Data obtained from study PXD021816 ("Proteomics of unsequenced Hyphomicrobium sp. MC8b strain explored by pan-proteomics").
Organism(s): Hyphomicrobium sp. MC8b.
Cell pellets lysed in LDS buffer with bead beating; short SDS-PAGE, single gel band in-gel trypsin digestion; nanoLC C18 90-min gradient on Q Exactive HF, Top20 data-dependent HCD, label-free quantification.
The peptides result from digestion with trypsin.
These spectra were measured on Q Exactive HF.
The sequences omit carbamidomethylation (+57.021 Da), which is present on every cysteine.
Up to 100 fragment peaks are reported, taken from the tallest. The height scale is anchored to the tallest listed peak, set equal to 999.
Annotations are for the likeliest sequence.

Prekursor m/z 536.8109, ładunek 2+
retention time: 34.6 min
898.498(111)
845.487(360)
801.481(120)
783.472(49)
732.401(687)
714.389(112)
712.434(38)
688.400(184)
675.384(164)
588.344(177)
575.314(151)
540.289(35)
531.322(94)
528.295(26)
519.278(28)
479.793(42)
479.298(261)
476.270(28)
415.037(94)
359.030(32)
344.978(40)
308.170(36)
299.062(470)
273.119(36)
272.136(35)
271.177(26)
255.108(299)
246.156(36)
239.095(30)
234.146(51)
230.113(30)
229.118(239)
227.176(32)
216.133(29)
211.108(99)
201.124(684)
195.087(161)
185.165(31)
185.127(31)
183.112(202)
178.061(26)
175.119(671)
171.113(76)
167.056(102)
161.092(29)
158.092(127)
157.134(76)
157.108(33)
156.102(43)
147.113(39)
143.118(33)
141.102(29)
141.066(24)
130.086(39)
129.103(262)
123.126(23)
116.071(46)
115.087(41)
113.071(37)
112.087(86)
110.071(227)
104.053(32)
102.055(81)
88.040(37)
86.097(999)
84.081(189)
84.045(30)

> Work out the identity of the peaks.
mz,ion
86.097,imm. L/I
88.040,a1+
112.087,imm. R-NH3
157.108,y1-H2O+
158.092,y1-NH3+
175.119,y1+
255.108,b2-NH3+
272.136,b2+
273.119,y2-NH3+
479.298,y8++
528.295,precursor-NH3++
575.314,y5+
688.400,y6+
712.434,b6+
783.472,b7+
801.481,y7+
898.498,b8+

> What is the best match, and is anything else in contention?
#1 DRIITLADR	very high
Probably mixed in: EVIGSGGSVIR, charge 2, m/z 537.30; its peaks: b2+ 229.118, y5+ 531.322, y6+ 588.344, y8+ 732.401, y9+ 845.487